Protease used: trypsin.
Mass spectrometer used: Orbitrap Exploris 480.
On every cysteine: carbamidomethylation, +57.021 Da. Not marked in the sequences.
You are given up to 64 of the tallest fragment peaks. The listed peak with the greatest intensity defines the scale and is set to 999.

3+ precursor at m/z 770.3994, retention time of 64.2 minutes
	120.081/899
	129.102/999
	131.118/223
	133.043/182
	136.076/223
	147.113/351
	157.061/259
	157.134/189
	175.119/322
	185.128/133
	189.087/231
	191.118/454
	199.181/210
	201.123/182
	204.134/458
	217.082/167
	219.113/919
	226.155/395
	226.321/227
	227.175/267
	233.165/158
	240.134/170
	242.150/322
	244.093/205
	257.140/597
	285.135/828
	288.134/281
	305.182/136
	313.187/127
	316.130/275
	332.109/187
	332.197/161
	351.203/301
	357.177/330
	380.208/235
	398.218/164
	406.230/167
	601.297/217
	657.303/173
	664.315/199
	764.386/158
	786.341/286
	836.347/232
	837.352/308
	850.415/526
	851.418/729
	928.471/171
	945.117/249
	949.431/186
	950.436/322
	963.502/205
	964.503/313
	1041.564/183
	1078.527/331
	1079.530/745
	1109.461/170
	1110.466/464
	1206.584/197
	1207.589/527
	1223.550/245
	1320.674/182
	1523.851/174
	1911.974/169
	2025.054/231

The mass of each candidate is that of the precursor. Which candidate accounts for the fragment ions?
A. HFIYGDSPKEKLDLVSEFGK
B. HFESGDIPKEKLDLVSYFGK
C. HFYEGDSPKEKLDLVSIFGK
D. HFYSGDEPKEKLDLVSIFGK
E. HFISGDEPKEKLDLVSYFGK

Candidate E. Per candidate, the matched b and y ions number 7 for A, 10 for B, 5 for C, 5 for D and 13 for E.

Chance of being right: 0.99
Peak assignments:
147.113: y1
204.134: y2
351.203: y3
601.297: y5
928.471: y8
1041.564: y9
1523.851: y13
1911.974: y17
2025.054: y18
285.135: b2
398.218: b3
657.303: b6
786.341: b7
129.102: y1-H2O
380.208: b3-H2O
257.140: a2
120.081: imm(F)
136.076: imm(Y)